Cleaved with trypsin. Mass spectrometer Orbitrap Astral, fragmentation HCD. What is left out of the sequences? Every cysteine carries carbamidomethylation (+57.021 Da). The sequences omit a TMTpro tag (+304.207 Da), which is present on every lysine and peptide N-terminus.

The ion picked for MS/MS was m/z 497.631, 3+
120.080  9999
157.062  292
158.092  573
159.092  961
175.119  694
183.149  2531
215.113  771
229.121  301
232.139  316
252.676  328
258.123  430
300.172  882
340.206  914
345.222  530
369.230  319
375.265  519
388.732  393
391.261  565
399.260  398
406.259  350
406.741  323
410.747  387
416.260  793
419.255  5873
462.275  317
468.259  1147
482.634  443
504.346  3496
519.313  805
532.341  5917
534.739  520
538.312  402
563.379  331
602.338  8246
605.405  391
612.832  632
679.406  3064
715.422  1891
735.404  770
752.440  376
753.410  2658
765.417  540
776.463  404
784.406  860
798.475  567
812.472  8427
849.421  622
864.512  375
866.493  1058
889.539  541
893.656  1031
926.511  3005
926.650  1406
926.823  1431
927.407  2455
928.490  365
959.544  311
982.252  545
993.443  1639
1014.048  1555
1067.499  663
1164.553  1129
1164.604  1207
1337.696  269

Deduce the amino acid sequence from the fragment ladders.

The precursor ion at m/z 497.631 carries charge 3+, so its neutral mass is 1489.871 Da.

Take water plus a proton (19.018) as the start and read the y series from the C-terminus:
y1 175.119: +156.101 = R
y2 232.139: +57.020 = G
y3 345.222: +113.083 = L/I
y4 416.260: +71.038 = A
y5 602.338: +186.078 = W
y6 715.422: +113.084 = L/I
y7 812.472: +97.050 = P
y8 959.544: +147.072 = F
Intact peptide (MH+) less the final y ion: 531.33 = a gap that may be A + R, or L/I + N, or Q + V, after taking off the terminal +304.21 (this step gives no order)

The b series is read from the N-terminus and starts from a proton (1.007):
b1 419.255: +418.248 = N with the terminal +304.21
b2 532.341: +113.086 = L/I
b3 679.406: +147.065 = F
b4 776.463: +97.057 = P
b5 889.539: +113.076 = L/I

Peptide matched to the spectrum: NIFPIWALGR, computed mass 1489.873 Da. The steps do not tell L from I, so the letters chosen there are not shown by the ladders.

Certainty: secure, 99%
Assignments: 120.080: Imm-F, 158.092: y1-NH3, 159.092: Imm-W, 175.119: y1, 215.113: y2-NH3, 232.139: y2, 258.123: int WA, 300.172: int IW, 345.222: y3, 391.261: a1, 406.741: y7++, 416.260: y4, 419.255: b1, 468.259: int PIWA, 504.346: a2, 532.341: b2, 602.338: y5, 679.406: b3, 715.422: y6, 776.463: b4, 812.472: y7, 889.539: b5, 959.544: y8